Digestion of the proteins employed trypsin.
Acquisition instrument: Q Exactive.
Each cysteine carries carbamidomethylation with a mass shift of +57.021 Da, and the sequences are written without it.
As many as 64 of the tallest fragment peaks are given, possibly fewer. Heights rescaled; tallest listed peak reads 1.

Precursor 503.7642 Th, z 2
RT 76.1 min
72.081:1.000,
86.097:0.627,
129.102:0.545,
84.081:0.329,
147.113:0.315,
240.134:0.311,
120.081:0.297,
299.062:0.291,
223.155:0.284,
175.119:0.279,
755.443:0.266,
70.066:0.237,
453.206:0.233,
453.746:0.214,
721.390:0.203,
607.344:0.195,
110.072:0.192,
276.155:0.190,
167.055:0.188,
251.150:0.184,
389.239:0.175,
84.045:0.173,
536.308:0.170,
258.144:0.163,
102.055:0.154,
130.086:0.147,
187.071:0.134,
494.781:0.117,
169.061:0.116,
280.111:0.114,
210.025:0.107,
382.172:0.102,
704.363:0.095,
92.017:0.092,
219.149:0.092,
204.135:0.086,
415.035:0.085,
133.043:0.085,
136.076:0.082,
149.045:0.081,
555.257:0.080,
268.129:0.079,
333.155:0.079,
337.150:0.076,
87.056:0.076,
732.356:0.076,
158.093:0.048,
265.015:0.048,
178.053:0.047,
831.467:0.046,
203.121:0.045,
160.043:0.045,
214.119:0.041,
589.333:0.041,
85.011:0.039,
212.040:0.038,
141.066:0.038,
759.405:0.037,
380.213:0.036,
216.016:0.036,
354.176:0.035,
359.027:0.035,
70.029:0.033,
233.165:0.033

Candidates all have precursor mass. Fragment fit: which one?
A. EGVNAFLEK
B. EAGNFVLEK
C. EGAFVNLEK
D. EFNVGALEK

Chosen: A (EGVNAFLEK).

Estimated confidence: secure, 99%
Matched peaks: 147.113 [y1] | 276.155 [y2] | 389.239 [y3] | 536.308 [y4] | 607.344 [y5] | 721.390 [y6] | 187.071 [b2] | 129.102 [y1-18] | 130.086 [y1-17] | 589.333 [y5-18] | 704.363 [y6-17] | 169.061 [b2-18] | 268.129 [b3-18] | 382.172 [b4-18] | 453.206 [b5-18] | 102.055 [a1] | 258.144 [a3] | 214.119 [int. VN] | 333.155 [int. NAF] | 72.081 [immonium V] | 84.045 [immonium E-18] | 84.081 [immonium K-17] | 86.097 [immonium L/I] | 87.056 [immonium N] | 120.081 [immonium F]